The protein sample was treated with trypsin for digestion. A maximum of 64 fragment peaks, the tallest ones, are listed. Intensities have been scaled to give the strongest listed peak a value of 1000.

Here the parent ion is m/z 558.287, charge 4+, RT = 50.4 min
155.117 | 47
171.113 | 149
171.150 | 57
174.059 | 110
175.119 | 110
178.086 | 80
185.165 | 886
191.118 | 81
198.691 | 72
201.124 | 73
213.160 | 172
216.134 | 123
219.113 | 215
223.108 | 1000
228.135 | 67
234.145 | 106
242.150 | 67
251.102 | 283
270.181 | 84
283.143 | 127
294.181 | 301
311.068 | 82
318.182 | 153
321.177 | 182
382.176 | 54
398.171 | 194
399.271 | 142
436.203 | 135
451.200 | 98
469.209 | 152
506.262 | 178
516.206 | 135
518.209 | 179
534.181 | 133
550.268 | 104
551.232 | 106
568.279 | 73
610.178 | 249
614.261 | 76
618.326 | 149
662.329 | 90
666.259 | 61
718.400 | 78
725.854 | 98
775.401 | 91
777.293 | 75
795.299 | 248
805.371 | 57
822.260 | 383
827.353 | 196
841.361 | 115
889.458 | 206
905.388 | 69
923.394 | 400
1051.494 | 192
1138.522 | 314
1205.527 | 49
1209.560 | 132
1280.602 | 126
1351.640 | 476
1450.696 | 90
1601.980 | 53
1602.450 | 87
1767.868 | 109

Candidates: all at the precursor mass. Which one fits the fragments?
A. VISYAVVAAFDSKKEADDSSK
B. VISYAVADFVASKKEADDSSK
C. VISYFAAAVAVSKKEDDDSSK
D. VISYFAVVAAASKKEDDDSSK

Option D: VISYFAVVAAASKKEDDDSSK.

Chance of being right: 99%
Fragment annotation: internal AV = 171.113, a2 = 185.165, internal FA-CO = 191.118, internal IS = 201.124, b2 = 213.160, y2-H2O = 216.134, internal FA = 219.113, internal SY-CO = 223.108, y2 = 234.145, internal VAA = 242.150, internal SY = 251.102, internal AVV = 270.181, internal FAV = 318.182, y3 = 321.177, internal YFA = 382.176, internal SYF = 398.171, y4 = 436.203, internal SYFA = 469.209, y5 = 551.232, y6 = 666.259, y14²⁺ = 725.854, y7-H2O = 777.293, y7 = 795.299, b17-NH3²⁺ = 889.458, y8-H2O = 905.388, y8 = 923.394, y9 = 1051.494, y10 = 1138.522, y11 = 1209.560, y12 = 1280.602, y13 = 1351.640, y14 = 1450.696, y17 = 1767.868